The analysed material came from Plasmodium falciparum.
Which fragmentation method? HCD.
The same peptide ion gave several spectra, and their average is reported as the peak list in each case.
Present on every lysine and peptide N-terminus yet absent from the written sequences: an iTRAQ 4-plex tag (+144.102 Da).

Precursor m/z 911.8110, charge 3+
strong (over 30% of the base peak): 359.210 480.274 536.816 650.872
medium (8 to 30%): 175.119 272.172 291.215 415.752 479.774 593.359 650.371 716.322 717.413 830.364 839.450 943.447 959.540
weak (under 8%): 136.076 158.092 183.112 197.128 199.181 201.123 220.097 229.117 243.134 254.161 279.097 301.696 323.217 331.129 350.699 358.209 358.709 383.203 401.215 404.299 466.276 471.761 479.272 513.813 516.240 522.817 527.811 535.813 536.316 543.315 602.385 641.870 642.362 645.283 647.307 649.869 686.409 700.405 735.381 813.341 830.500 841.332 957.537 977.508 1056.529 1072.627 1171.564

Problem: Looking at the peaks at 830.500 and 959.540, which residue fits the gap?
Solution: A residue mass of 129.043, that of glutamate (E), matches the observed gap of 129.040.

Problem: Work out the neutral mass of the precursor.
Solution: Taking the proton mass 1.00728 off the m/z and then multiplying by 3 gives 2732.411 Da.

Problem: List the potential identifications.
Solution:
- KANDLEILDVYDLINAEDEPR, 0.99

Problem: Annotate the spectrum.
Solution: 136.076 imm(Y) | 158.092 y1-NH3 | 175.119 y1 | 201.123 internal DL-CO | 229.117 internal DL | 243.134 internal LE | 254.161 y2-H2O | 272.172 y2 | 279.097 internal YD | 301.696 b3++ | 350.699 b4-NH3++ | 359.210 b4++ | 383.203 y3-H2O | 401.215 y3 | 415.752 b5++ | 471.761 b6-NH3++ | 480.274 b6++ | 516.240 y4 | 527.811 b7-H2O++ | 536.816 b7++ | 593.359 b8++ | 602.385 b3 | 641.870 b9-H2O++ | 642.362 b9-NH3++ | 645.283 y5 | 650.872 b9++ | 700.405 b10++ | 716.322 y6 | 717.413 b4 | 813.341 y7-NH3 | 830.364 y7 | 830.500 b5 | 839.450 b12++ | 943.447 y8 | 959.540 b6 | 1056.529 y9 | 1072.627 b7 | 1171.564 y10

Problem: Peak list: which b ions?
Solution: b3, b4, b5, b6, b7, b8, b9, b10 and b12.